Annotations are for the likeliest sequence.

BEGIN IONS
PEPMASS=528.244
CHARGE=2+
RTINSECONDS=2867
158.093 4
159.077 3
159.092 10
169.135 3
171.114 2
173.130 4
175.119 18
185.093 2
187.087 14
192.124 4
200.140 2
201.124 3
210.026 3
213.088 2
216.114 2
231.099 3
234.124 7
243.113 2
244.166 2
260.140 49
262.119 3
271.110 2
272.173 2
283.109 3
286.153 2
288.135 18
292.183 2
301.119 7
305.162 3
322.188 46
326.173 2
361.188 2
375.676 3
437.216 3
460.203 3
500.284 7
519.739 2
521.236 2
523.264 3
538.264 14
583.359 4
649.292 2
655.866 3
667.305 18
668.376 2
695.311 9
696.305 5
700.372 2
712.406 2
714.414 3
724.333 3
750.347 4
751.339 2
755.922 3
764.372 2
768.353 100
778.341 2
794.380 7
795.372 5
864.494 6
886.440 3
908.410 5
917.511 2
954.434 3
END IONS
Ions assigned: 175.12 -> y1 +R | 322.19 -> y2 +F | 437.22 -> y3 +D | 538.26 -> y4 +T | 667.31 -> y5 +E | 768.35 -> y6 +T | 954.43 -> y7 +W | 288.14 -> b2 +TW | 158.09 -> y1-NH3 | 305.16 -> y2-NH3 | 521.24 -> y4-NH3 | 649.29 -> y5-H2O | 750.35 -> y6-H2O | 375.68 -> y6-H2O²⁺ | 260.14 -> a2 | 361.19 -> a3 | 213.09 -> int(TE-H2O) | 231.10 -> int(TE) | 159.09 -> imm. W
Peptide call: TWTETDFR
Chance of being right: 99%
Alternatives: nothing close
Modifications: none | Chemical formula: C47H66N12O16 | Theoretical neutral mass: 1054.4720 Da | Backbone bonds with an ion: 7 of 7 | Species: Chlamydomonas reinhardtii | Specificity: one end was not made by the enzyme

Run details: The sample material stems from Chlamydomonas reinhardtii. The study examines how the LHC-like protein LHL4, induced by UV-B and blue light photoreceptor signalling in Chlamydomonas reinhardtii, protects photosystem II under light stress. Crosslinking mass spectrometry was applied to LHL4-containing blue native gel bands from thylakoids to map its interaction with monomeric photosystem II core complexes. Proteins were subjected to digestion with trypsin. For these measurements the instrument was Orbitrap Exploris 480.